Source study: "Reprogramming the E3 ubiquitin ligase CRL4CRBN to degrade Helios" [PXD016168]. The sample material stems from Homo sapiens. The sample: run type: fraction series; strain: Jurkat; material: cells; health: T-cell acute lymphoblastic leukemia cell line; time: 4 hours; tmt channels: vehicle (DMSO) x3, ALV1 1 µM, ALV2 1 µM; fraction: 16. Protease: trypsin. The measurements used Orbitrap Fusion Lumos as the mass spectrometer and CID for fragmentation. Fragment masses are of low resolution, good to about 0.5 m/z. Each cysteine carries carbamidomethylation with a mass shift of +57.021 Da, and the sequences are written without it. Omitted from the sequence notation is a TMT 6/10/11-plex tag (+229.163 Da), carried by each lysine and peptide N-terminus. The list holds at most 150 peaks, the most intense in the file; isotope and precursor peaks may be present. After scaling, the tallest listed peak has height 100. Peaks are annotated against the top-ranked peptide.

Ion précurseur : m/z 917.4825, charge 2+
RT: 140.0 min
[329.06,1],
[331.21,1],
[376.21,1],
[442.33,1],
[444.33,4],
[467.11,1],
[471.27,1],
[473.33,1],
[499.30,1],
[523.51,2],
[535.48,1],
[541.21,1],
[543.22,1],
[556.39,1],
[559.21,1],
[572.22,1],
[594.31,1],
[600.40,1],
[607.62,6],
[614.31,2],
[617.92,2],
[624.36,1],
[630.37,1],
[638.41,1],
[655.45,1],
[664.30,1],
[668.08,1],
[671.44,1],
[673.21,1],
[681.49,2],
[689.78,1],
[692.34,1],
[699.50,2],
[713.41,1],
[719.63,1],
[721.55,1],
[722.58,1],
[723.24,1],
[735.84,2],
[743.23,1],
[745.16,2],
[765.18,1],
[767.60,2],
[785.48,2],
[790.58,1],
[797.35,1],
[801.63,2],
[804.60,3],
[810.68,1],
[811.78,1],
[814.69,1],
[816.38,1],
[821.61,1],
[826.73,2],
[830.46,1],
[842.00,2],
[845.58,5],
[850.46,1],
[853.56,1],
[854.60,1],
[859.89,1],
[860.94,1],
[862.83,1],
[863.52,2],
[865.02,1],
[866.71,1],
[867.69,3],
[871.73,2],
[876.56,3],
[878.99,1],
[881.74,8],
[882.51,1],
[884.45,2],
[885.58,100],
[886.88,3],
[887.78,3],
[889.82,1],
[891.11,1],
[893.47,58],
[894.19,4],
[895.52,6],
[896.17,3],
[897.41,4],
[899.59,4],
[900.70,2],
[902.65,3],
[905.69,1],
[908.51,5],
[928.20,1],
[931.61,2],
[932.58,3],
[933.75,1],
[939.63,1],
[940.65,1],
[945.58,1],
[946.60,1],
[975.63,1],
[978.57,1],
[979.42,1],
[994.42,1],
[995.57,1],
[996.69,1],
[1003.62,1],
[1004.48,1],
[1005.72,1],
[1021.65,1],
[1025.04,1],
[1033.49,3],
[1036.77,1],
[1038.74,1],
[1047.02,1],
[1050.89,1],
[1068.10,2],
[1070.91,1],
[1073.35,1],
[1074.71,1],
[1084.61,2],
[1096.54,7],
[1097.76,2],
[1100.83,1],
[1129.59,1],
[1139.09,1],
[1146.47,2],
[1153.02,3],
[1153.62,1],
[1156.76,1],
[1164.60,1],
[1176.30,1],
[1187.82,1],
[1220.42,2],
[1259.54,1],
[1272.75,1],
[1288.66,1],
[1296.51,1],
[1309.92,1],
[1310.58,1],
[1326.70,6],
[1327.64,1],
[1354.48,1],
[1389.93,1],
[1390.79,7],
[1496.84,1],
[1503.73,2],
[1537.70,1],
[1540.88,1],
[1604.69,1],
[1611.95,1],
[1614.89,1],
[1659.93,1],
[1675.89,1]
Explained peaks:
| m/z | ion |
|---|---|
| 845.58 | y7 |
| 932.58 | y8 |
| 1033.49 | y9 |
| 1390.79 | y12 |
| 1503.73 | y13 |
| 444.33 | b2 |
| 902.65 | b6 |
| 885.58 | b6-NH3 |
| 908.51 | prec-H2O 2+ |
| 933.75 | y8 isotope |
ID: TLPM[Oxidation]LTSACPGWVR
Probability correct: 0.90
Elemental formula: C78[13C]4H133N20[15N]O22S2; Explained intensity: 33%; Backbone bonds with an ion: 5 of 13; Source protein: Nuclear prelamin A recognition factor (NARF, Q9UHQ1); Neutral mass: 1832.950 Da; Stretches of unproven order: P3-L5, A8-R14